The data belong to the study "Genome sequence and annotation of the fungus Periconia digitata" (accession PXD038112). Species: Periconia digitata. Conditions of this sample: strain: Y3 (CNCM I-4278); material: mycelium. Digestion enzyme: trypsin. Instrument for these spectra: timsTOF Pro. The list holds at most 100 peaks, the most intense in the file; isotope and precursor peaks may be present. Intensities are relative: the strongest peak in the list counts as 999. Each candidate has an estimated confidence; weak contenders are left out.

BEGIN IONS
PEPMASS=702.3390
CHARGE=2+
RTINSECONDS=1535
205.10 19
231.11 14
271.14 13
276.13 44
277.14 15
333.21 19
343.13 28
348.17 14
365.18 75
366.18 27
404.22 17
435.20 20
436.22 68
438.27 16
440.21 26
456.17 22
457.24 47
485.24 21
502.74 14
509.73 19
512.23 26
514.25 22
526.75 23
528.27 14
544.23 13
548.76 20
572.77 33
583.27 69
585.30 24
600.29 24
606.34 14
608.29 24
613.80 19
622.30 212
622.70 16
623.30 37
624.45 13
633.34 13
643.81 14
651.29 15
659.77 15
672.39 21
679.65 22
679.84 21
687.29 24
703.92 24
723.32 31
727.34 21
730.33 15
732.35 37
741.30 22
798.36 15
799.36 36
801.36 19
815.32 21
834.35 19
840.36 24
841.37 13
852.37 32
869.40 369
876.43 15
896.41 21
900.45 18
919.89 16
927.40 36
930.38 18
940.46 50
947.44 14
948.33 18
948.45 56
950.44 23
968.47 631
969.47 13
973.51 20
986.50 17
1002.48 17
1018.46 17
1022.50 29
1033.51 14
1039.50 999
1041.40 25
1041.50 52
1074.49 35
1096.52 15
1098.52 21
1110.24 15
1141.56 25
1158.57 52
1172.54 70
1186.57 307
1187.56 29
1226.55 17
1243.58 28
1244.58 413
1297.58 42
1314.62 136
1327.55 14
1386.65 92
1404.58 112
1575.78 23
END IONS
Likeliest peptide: KDVNPDEAVAFGAA [0.99]
PTMs: none | Mass error: -6.7 ppm | Bond coverage: 8 of 13 | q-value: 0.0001 | Measured neutral mass: 1402.663 Da | Stretches of unproven order: K1-N4, P5-E7
Explained peaks:
| m/z | ion |
|---|---|
| 276.13 | int. AFG |
| 277.14 | int. AFG isotope |
| 365.18 | y4 |
| 435.20 | b8(2+) |
| 436.22 | y5 |
| 440.21 | b4-17 |
| 456.17 | int. NPDE |
| 457.24 | b4 |
| 512.23 | int. PDEAV |
| 583.27 | int. PDEAVA |
| 622.30 | b12(2+) |
| 798.36 | b7 |
| 852.37 | b8-17 |
| 869.40 | b8 |
| 947.44 | y10 |
| 968.47 | b9 |
| 969.47 | b9 isotope |
| 1039.50 | b10 |
| 1158.57 | a11 |
| 1186.57 | b11 |
| 1187.56 | b11 isotope |
| 1226.55 | b12-17 |
| 1243.58 | b12 |
| 1314.62 | b13 |